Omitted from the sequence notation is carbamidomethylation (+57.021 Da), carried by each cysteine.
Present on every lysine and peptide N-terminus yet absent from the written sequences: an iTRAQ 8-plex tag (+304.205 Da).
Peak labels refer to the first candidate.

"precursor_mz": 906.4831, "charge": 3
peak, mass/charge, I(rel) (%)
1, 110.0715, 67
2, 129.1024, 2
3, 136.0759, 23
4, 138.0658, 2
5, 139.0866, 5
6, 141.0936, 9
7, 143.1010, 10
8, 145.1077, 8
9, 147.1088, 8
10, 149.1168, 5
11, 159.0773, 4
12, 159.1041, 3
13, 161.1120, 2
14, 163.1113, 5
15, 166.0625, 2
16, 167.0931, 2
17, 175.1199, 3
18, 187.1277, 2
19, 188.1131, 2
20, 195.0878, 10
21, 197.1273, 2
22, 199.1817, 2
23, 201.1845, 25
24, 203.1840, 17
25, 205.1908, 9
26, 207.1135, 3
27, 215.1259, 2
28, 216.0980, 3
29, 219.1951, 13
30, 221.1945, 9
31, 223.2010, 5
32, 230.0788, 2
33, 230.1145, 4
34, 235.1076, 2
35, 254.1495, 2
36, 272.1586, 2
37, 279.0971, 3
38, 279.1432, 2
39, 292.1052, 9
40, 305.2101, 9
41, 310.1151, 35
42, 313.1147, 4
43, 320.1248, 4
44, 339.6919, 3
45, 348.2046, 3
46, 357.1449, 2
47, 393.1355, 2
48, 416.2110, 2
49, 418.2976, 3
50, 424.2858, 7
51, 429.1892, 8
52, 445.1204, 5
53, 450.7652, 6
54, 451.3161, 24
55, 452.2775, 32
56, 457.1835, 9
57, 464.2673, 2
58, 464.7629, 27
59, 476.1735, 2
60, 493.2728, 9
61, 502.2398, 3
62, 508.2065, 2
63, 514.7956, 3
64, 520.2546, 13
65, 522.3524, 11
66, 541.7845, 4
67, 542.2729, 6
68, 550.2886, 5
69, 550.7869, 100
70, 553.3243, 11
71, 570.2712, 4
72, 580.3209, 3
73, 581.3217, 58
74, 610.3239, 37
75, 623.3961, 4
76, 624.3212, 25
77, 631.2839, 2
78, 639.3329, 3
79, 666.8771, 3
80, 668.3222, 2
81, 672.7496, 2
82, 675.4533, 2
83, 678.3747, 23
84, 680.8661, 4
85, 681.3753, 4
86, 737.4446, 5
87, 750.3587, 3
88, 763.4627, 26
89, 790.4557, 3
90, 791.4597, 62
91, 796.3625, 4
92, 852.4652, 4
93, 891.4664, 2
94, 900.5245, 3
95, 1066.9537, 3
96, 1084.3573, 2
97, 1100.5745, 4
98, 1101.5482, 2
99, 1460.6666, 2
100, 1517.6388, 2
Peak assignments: 110.0715: immonium H; 136.0759: immonium Y; 159.0773: int TG; 167.0931: int HG-CO; 195.0878: int HG; 207.1135: int AY-CO; 216.0980: int NT; 230.0788: int DN; 230.1145: int TGA; 235.1076: int AY; 254.1495: int LTG-H2O; 272.1586: int LTG; 279.0971: int YD; 305.2101: whole tag; 310.1151: int HGD; 320.1248: int GDF; 348.2046: int PIH; 393.1355: int YDN; 424.2858: a1; 451.3161: y1; 452.2775: b1; 457.1835: int HGDF; 464.7629: b5++; 493.2728: b6++; 520.2546: int PIHGD; 522.3524: y2; 541.7845: b7-H2O++; 550.7869: b7++; 553.3243: a2; 581.3217: b2; 623.3961: y3; 624.3212: b8++; 678.3747: b3; 680.8661: b9++; 681.3753: b9++ isotope; 737.4446: y4; 763.4627: a4; 791.4597: b4; 852.4652: y5; 1100.5745: b7
Best match: FEPIHGDFLLTGAYDNTAK
Match probability: 0.99
Mods: only the fixed ones
Error: -1.7 ppm
Intensity explained: 68%
Cleavages seen: 14 of 18
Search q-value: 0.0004
Protein: U4/U6 small nuclear ribonucleoprotein Prp4 (Prpf4, D4A7J8)
Residues: 456-474

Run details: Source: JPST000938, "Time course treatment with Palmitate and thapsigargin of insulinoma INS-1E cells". Origin (species): Rattus rattus. Sample conditions: material: INS-1E insulinoma cells; strain: INS-1E. enzyme=trypsin. Instrument used: LTQ Orbitrap Velos. Fragmentation used: HCD.